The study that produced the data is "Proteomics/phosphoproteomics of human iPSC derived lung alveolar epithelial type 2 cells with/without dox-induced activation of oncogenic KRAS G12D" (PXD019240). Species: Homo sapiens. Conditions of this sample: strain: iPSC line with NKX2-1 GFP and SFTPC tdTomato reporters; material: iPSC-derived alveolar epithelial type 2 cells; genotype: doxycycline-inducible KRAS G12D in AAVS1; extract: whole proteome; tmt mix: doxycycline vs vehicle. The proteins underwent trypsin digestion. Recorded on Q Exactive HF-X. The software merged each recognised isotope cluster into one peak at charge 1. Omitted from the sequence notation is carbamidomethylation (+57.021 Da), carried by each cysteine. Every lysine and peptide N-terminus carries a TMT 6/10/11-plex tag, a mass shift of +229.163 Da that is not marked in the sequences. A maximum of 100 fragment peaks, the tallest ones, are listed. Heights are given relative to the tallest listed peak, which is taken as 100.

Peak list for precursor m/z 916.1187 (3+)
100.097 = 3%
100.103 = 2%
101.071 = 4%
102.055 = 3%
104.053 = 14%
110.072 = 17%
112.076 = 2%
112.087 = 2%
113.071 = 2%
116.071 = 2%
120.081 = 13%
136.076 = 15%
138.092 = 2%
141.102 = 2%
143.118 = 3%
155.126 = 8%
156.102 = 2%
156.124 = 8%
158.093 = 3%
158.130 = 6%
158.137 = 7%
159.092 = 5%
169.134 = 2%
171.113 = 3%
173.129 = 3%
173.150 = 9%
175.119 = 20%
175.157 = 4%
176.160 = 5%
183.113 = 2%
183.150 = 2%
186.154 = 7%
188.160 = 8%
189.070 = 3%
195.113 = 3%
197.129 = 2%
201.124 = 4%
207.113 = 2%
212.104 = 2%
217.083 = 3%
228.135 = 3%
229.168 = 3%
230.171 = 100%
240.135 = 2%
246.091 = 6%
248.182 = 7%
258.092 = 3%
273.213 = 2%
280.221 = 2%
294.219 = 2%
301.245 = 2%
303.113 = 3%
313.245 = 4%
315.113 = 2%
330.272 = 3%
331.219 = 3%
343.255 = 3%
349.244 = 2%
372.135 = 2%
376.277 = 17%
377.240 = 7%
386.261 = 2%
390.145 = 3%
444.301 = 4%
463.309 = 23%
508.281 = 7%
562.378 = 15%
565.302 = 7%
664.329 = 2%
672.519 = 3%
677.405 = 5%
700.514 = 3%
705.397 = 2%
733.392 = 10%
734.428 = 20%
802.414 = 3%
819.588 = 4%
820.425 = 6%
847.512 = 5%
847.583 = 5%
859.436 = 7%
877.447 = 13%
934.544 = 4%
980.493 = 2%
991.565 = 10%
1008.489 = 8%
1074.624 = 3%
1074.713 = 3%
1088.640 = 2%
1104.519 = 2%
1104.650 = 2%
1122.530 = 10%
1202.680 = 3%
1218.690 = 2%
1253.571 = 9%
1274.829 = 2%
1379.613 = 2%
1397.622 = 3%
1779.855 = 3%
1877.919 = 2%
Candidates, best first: {"FMGPASGMNMSGMGGLGSLGDVSK": "high, 99%"}
Calculated monoisotopic mass: 2745.3364 Da
Precursor error: -0.8 ppm
Intensity explained: 57%
Bond coverage: 20 of 23
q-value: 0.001
Protein: Homeobox protein Nkx-2.1 (NKX2-1, P43699)
Organism: Homo sapiens
Labelled peaks: y1 = 376.277, y2 = 463.309, y3 = 562.378, y4 = 677.405, y5 = 734.428, y6 = 847.512, y7 = 934.544, y8 = 991.565, y9 = 1104.650, y11 = 1218.690, b1 = 377.240, b2 = 508.281, b3 = 565.302, b5 = 733.392, b6 = 820.425, b7 = 877.447, b8 = 1008.489, b9 = 1122.530, b10 = 1253.571, b12 = 1397.622, b6-H2O = 802.414, b7-H2O = 859.436, b9-H2O = 1104.519, b12-H2O = 1379.613, a1 = 349.244, a5 = 705.397, a8 = 980.493, int. GGL = 228.135, int. GMG = 246.091, int. GMN = 303.113, int. SGMN = 390.145, immonium M = 104.053, immonium F = 120.081, whole tag = 230.171